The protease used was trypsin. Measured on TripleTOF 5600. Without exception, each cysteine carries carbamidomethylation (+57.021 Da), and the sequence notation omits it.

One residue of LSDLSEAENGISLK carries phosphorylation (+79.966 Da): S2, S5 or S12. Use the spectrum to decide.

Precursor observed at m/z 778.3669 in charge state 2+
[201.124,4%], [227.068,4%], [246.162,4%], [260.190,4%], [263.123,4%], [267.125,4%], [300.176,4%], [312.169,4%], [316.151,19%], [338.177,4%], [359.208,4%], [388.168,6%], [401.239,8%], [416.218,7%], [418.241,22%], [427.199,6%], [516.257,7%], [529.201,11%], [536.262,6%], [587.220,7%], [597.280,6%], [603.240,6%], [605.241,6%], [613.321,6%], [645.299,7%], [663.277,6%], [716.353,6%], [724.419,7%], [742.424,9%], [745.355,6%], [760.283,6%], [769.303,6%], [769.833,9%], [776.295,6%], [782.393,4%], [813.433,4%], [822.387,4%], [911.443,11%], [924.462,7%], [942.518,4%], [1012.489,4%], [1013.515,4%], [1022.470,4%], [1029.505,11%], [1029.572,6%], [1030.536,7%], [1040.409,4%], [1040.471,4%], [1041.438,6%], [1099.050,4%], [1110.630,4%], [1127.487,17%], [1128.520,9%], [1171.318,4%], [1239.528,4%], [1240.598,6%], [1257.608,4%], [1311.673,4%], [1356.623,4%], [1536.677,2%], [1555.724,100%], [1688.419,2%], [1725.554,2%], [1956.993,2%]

Fits S12, not S5: b(5) at 516.257, b(6) at 645.299 and b(7) at 716.353. The ion evidence from b(3) at 316.151, b(6) at 645.299 and y(10) at 1127.487 matches a modified S12 and not a modification on S2. With the modification at S12, the peptide reads LSDLSEAENGIS(ph)LK.

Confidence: 99%
Fragment annotation: 427.20 = y(3), 1040.47 = y(9), 1127.49 = y(10), 1240.60 = y(11), 201.12 = b(2), 316.15 = b(3), 516.26 = b(5), 645.30 = b(6), 716.35 = b(7), 822.39 = y(7)-H2O, 813.43 = y(8)-H3PO4, 1022.47 = y(9)-H2O, 1029.51 = y(10)-H3PO4, 1257.61 = y(12)-H3PO4, 1555.72 = prec